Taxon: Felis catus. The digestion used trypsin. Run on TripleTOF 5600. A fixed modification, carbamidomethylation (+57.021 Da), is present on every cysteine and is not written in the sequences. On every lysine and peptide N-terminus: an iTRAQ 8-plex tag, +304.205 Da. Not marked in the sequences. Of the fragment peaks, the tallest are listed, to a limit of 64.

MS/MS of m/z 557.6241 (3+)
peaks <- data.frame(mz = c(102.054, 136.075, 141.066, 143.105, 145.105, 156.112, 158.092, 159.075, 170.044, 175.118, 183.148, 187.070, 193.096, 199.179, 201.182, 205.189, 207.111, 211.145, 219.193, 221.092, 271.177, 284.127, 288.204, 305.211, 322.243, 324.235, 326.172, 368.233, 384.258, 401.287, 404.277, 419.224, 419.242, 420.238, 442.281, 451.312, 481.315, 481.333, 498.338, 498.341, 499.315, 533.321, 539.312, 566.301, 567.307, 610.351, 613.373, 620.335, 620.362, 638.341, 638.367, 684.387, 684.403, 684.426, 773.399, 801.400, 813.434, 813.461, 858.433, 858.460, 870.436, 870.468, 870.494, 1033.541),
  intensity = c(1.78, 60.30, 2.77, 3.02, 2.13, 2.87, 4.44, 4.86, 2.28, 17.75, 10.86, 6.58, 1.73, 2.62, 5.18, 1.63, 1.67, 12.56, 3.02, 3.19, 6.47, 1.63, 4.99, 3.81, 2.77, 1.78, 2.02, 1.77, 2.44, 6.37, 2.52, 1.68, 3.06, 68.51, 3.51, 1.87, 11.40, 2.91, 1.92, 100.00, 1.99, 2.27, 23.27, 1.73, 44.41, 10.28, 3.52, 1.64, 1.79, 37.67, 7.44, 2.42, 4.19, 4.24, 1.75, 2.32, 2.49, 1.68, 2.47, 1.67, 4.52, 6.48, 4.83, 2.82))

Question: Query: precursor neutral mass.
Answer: The value is 1669.850 Da, the product of (m/z − 1.00728) and 3.

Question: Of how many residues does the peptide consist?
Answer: The peptide has 12 residues.

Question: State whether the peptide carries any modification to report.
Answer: The answer is no.

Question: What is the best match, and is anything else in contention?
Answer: DFAYGEADPLIR
Match confidence: 0.99
Next best: n/a

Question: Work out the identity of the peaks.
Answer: imm(E) at 102.054 | imm(Y) at 136.075 | y1-NH3 at 158.092 | internal GE-CO at 159.075 | y1 at 175.118 | internal PL-CO at 183.148 | internal GE at 187.070 | internal YG-CO at 193.096 | internal PL at 211.145 | internal YG at 221.092 | y2-NH3 at 271.177 | y2 at 288.204 | intact tag at 305.211 | internal DPL at 326.172 | y3-NH3 at 384.258 | y3 at 401.287 | b1 at 420.238 | y4-NH3 at 481.315 | y4 at 498.341 | a2 at 539.312 | b2 at 567.307 | a3 at 610.351 | y5 at 613.373 | b3-H2O at 620.335 | b3 at 638.341 | y6 at 684.403 | b4 at 801.400 | y7 at 813.434 | b5 at 858.433 | y8 at 870.468 | y9 at 1033.541

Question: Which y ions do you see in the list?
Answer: y1, y2, y3, y4, y5, y6, y7, y8 and y9.

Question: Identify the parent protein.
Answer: Tubulin--tyrosine ligase-like protein 12 SET-like domain-containing protein (TTLL12, A0ABI7ZRJ5), residues 242 to 253.

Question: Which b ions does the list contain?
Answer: b1, b2, b3, b4 and b5.

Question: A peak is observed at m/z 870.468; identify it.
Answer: m/z 870.468: y8, the last 8 residues (GEADPLIR), charge 1+.